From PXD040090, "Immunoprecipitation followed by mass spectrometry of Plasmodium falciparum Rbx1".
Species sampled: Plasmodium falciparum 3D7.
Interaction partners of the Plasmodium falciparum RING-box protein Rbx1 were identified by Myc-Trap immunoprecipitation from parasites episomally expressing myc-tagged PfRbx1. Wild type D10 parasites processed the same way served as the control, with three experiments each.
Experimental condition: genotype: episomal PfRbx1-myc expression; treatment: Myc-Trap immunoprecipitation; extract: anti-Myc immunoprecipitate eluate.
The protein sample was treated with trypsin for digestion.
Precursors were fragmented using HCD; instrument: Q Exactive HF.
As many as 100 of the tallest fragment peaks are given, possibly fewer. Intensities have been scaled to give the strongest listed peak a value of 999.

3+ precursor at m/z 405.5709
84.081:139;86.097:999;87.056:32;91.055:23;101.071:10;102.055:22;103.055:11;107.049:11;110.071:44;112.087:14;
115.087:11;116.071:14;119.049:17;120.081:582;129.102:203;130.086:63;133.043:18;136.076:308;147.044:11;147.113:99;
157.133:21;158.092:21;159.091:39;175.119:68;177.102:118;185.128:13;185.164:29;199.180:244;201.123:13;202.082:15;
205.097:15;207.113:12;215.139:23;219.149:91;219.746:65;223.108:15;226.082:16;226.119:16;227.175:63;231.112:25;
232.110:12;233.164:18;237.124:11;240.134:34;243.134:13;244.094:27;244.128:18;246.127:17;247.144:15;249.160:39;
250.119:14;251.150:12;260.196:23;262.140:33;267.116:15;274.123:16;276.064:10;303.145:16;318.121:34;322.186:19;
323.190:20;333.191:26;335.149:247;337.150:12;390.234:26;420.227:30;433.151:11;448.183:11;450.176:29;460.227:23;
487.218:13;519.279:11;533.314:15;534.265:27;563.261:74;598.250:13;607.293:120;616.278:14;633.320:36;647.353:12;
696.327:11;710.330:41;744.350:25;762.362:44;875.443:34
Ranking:
1. IILLENEKDK (99%)
Formula: C54H95N13O18; Theoretical neutral mass: 1213.6918 Da; Error: -0.8 ppm; Backbone bonds with an ion: 8 of 9; Taxon: Plasmodium falciparum; Neutral mass: 1213.691 Da; Order not shown by the fragments: none
Peak annotations: 147.113 is y1; 262.140 is y2; 390.234 is y3; 519.279 is y4; 633.320 is y5; 762.362 is y6; 875.443 is y7; 227.175 is b2; 129.102 is y1-H2O; 130.086 is y1-NH3; 244.128 is y2-H2O; 744.350 is y6-H2O; 199.180 is a2; 487.218 is int(NEKD); 84.081 is imm(K-NH3); 86.097 is imm(L/I); 87.056 is imm(N); 102.055 is imm(E)